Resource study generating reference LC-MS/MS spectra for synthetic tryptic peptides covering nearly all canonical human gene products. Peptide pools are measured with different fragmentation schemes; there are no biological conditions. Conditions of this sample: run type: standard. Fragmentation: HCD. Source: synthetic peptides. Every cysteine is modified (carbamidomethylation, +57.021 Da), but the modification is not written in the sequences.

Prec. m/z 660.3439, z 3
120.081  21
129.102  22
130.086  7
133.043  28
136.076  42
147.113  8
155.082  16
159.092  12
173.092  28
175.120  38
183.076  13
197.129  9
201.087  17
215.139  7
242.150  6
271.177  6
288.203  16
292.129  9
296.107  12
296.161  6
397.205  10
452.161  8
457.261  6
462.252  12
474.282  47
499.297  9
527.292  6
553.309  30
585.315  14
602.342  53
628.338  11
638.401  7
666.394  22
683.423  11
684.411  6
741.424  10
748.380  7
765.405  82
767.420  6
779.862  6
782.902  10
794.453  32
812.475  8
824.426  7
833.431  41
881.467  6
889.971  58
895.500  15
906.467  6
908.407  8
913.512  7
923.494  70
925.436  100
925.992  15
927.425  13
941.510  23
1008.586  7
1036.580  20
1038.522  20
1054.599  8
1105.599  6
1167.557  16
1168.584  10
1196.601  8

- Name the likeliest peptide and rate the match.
  EALTRLQELCYQWLR (high)

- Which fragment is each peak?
  133.043: Imm-C(cam) | 136.076: Imm-Y | 159.092: Imm-W | 173.092: a2 | 175.120: y1 | 183.076: b2-H2O | 197.129: internal LT-H2O | 201.087: b2 | 215.139: internal LT | 242.150: internal LQ | 271.177: y2-NH3 | 288.203: y2 | 292.129: internal YQ | 296.161: b3-H2O | 397.205: b4-H2O | 452.161: internal CYQ | 457.261: y3-NH3 | 462.252: b8-H2O 2+ | 474.282: y3 | 499.297: internal TRLQ | 527.292: internal RLQE | 553.309: b5-H2O | 585.315: y4-NH3 | 602.342: y4 | 666.394: b6-H2O | 684.411: b6 | 748.380: y5-NH3 | 765.405: y5 | 782.902: y11 2+ | 794.453: b7-H2O | 812.475: b7 | 824.426: y12-H2O 2+ | 833.431: y12 2+ | 881.467: y13-NH3 2+ | 889.971: y13 2+ | 908.407: y6-NH3 | 913.512: a8 | 923.494: b8-H2O | 925.436: y6 | 941.510: b8 | 1036.580: b9-H2O | 1038.522: y7 | 1054.599: b9 | 1167.557: y8 | 1196.601: b10-H2O

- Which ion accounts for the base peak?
  The peak at m/z 925.436 is the ion y6, which here means the last 6 residues (CYQWLR), charge 1+.

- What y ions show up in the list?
  y1, y2, y3, y4, y5, y6, y7, y8, y11, y12 and y13.

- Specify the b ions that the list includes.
  b2, b6, b7, b8 and b9.

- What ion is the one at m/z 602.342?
  m/z: 602.342 | Ion: y4 | Description: the last 4 residues (QWLR), charge 1+